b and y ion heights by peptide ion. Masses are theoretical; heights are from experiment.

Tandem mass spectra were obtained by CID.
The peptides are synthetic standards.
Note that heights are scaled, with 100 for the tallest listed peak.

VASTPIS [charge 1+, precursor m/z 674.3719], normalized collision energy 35
```text
316.19, 100 y3
569.33, 28 b6
504.27, 10 y5
417.23, 9 y4
359.19, 6 b4
456.25, 3 b5
575.30, 1 y6
```

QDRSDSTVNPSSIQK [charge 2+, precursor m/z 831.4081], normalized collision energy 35
```text
659.37, 100 y6
1003.44, 96 b9
709.87, 79 y13 2+
602.25, 50 b5
773.42, 50 y7
1060.56, 50 y10
1387.64, 46 b13
889.40, 33 b8
767.38, 29 y14 2+
790.33, 25 b7
872.48, 21 y8
475.29, 12 y4
973.53, 12 y9
1100.50, 12 b10
1515.70, 12 b14
275.17, 8 y2
387.21, 8 y7 2+
400.19, 8 b3
502.23, 8 b9 2+
689.28, 8 b6
694.33, 8 b13 2+
758.36, 8 b14 2+
1187.53, 8 b11
388.26, 4 y3
487.23, 4 b4
550.75, 4 b10 2+
588.30, 4 y11 2+
1262.62, 4 y12
1274.56, 4 b12
```

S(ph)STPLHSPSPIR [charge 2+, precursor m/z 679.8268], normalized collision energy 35
```text
502.29, 100 y9 2+
656.37, 60 y6
569.34, 48 y5
596.33, 38 y11 2+
793.43, 25 y7
552.81, 23 y10 2+
1003.57, 20 y9
397.22, 15 y7 2+
703.28, 12 b6
790.31, 10 b7
385.26, 8 y3
356.09, 3 b3
453.76, 3 y8 2+
472.29, 3 y4
592.77, 3 b11 2+
906.52, 3 y8
1184.53, 3 b11
255.04, 2 b2
536.23, 2 b10 2+
887.37, 2 b8
974.40, 2 b9
288.20, 1 y2
566.22, 1 b5
1071.45, 1 b10
```

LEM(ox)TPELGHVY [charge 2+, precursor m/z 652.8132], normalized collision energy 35
```text
814.41, 100 y7
562.28, 44 b10 2+
915.46, 38 y8
1062.49, 33 y9
531.75, 26 y9 2+
475.23, 24 y4
491.22, 24 b4
588.31, 17 y5
243.13, 12 b2
390.17, 11 b3
512.74, 11 b9 2+
717.36, 10 y6
830.40, 8 b7
596.27, 6 y10 2+
1024.48, 5 b9
407.71, 4 y7 2+
418.21, 4 y3
281.15, 3 y2
1123.55, 3 b10
887.42, 2 b8
```

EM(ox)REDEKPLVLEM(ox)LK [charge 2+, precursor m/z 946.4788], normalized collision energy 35
```text
881.96, 100 y14 2+
873.43, 40 b14 2+
1215.70, 35 y10
677.26, 30 b5
649.36, 15 y5
958.56, 15 y8
806.30, 10 b6
934.39, 10 b7
1086.66, 10 y9
1243.60, 10 b10
407.23, 5 y3
743.37, 5 b12 2+
808.44, 5 y13 2+
816.88, 5 b13 2+
```

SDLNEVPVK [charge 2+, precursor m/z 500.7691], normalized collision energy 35
```text
343.23, 100 y3
685.39, 50 y6
442.30, 38 y4
658.30, 37 b6
798.47, 34 y7
399.74, 31 y7 2+
571.34, 25 y5
559.24, 19 b5
203.07, 14 b2
316.15, 14 b3
854.43, 12 b8
430.19, 10 b4
457.25, 4 y8 2+
147.11, 3 y1
246.18, 3 y2
755.36, 1 b7
```

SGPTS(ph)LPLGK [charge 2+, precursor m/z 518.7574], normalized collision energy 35
```text
446.73, 100 y8 2+
510.16, 98 b5
414.27, 44 y4
398.20, 17 y7 2+
475.24, 14 y9 2+
527.36, 9 y5
694.35, 9 y6
343.16, 7 b4
204.13, 6 y2
623.24, 4 b6
795.40, 4 y7
833.38, 4 b8
242.11, 2 b3
317.22, 2 y3
890.40, 2 b9
892.45, 2 y8
347.68, 1 y6 2+
720.30, 1 b7
```